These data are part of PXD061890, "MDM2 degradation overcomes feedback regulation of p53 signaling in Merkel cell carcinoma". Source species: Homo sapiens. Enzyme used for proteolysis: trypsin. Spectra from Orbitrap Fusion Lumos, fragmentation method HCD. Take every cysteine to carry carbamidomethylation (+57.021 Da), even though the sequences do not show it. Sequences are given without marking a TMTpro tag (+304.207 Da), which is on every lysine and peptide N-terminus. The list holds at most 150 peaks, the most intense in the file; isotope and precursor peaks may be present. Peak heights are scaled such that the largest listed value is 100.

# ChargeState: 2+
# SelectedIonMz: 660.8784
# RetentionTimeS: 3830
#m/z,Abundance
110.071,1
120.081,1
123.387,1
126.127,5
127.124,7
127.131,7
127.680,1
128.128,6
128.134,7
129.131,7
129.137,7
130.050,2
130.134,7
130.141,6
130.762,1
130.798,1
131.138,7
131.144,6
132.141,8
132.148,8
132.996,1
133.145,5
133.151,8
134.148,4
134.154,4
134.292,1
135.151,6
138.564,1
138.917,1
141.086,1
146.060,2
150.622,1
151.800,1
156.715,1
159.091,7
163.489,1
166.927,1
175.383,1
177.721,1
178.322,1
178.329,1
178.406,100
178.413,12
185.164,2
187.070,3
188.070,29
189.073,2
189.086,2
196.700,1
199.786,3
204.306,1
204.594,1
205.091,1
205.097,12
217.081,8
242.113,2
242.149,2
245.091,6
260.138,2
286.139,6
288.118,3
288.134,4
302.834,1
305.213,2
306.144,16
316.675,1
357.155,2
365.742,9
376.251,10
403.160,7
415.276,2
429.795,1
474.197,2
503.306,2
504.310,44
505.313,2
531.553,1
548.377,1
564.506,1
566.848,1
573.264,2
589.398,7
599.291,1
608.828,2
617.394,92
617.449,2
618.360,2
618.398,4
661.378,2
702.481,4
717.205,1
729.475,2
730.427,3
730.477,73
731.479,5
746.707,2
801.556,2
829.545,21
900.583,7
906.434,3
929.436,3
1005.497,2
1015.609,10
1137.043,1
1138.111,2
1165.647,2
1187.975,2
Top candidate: AQILVADTW (99%)
Mods: only the fixed ones; Molecular formula: C55[13C]7H98N12[15N]2O17; Monoisotopic mass: 1319.7410 Da; Intensity explained: 66%; Backbone bonds with an ion: 8 of 8; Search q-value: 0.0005; Protein match: Queuosine 5'-phosphate N-glycosylase/hydrolase (QNG1, Q5T6V5); Residues: 209-217; Observed mass: 1319.742 Da; Specificity: one end was not made by the enzyme
Fragment annotation:
126.127 → tag reporter
127.124 → tag reporter
127.131 → tag reporter
128.128 → tag reporter
128.134 → tag reporter
129.131 → tag reporter
129.137 → tag reporter
130.134 → tag reporter
130.141 → tag reporter
131.138 → tag reporter
131.144 → tag reporter
132.141 → tag reporter
132.148 → tag reporter
133.145 → tag reporter
133.151 → tag reporter
134.148 → tag reporter
134.154 → tag reporter
135.151 → tag reporter
159.091 → imm. W
187.070 → int AD
189.086 → int DT-CO
205.097 → y1
217.081 → int DT
242.149 → int QI
286.139 → int VAD
288.118 → int ADT
288.134 → y2-H2O
305.213 → tag ion
306.144 → y2
376.251 → b1
403.160 → y3-H2O
474.197 → y4-H2O
504.310 → b2
505.313 → b2 isotope
573.264 → y5-H2O
589.398 → a3
617.394 → b3
618.398 → b3 isotope
702.481 → a4
730.477 → b4
731.479 → b4 isotope
801.556 → a5
829.545 → b5
900.583 → b6
1015.609 → b7